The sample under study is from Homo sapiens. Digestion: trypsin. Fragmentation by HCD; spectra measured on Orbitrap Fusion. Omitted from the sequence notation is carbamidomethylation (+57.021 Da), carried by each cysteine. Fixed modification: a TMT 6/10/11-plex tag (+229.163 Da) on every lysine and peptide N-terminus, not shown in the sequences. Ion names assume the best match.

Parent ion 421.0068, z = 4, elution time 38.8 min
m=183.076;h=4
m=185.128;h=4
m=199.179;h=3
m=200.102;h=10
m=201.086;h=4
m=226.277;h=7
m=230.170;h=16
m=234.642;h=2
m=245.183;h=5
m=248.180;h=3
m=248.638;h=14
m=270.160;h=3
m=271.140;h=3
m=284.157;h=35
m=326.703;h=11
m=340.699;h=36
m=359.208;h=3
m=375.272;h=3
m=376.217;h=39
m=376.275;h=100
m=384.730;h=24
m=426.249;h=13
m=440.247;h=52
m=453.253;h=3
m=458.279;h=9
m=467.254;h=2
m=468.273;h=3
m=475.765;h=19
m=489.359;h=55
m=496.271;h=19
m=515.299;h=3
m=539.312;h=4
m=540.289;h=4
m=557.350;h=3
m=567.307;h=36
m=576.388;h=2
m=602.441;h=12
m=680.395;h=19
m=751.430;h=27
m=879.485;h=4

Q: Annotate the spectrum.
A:
* 376.275 = y1
* 489.359 = y2
* 440.247 = b6++
* 376.217 = b5++
* 567.307 = b3
* 340.699 = b4++
* 284.157 = b3++
* 751.430 = b5
* 680.395 = b4
* 475.765 = b7++
* 496.271 = b2
* 230.170 = cleaved tag
* 248.638 = b2++
* 602.441 = y3
* 200.102 = AQ internal
* 245.183 = y2++
* 540.289 = b8++
* 879.485 = b6
* 185.128 = AL internal
* 183.076 = AE-H2O internal
* 201.086 = AE internal
* 539.312 = a3
* 359.208 = b1
* 468.273 = a2
* 271.140 = AQA internal
* 467.254 = b7-NH3++

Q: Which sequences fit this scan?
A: EHALAQAELLK [very strong]

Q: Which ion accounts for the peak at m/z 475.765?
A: The annotation at m/z 475.765 is b7++, which stands for the first 7 residues (EHALAQA), charge 2+.

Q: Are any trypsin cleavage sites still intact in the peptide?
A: Count: 0.

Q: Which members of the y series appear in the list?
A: y1, y2 and y3.

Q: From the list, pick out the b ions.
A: b1, b2, b3, b4, b5, b6, b7 and b8.